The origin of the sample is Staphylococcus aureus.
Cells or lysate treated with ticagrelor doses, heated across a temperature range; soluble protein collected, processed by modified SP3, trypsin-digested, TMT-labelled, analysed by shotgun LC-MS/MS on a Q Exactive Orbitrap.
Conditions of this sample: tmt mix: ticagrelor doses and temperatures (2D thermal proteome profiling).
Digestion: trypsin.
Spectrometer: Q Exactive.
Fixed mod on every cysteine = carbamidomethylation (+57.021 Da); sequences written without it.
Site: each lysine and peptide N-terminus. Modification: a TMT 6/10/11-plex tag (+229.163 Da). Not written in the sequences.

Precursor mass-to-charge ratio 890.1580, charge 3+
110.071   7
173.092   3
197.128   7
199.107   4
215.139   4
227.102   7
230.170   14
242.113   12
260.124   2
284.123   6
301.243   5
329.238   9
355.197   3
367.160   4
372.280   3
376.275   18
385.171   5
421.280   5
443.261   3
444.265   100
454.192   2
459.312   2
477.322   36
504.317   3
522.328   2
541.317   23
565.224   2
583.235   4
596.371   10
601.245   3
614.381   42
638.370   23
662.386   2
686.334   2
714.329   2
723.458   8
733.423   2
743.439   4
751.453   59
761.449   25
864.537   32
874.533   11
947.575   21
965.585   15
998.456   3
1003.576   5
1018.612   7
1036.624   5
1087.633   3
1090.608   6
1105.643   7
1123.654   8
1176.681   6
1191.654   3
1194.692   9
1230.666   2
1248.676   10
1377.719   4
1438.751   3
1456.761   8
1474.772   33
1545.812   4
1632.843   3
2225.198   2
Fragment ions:
mz,ion
376.275,y1
477.322,y2
614.381,y3
761.449,y4
874.533,y5
1003.576,y6
1090.608,y7
1191.654,y8
1248.676,y9
1377.719,y10
1474.772,y11
1545.812,y12
1632.843,y13
2225.198,y19
329.238,b1
444.265,b2
541.317,b3
638.370,b4
751.453,b5
864.537,b6
965.585,b7
1036.624,b8
1123.654,b9
1194.692,b10
459.312,y2-18
596.371,y3-18
743.439,y4-18
1230.666,y9-18
1456.761,y11-18
947.575,b7-18
1018.612,b8-18
1105.643,b9-18
1176.681,b10-18
301.243,a1
723.458,a5
173.092,internal TA
197.128,internal LT-18
199.107,internal PE-28
215.139,internal LT
227.102,internal PE
242.113,internal TAS-18
260.124,internal TAS
284.123,internal PEG
385.171,internal SAPE
421.280,internal PPIL
522.328,internal PPILT
601.245,internal PEGTSE
110.071,immonium H
230.170,whole tag
Putative peptide: VDPPILTASAPEGTSELFHTK
Chance of being right: 0.99
Modifications: only the fixed ones; Chemical formula: C115[13C]8H196N26[15N]2O37; Monoisotopic mass: 2667.4525 Da; Matched intensity: 94%; Bond coverage: 20 of 20; Protein match: Asparagine--tRNA ligase (asnS, P67571); Protein positions: 152-172; Neutral mass: 2667.452 Da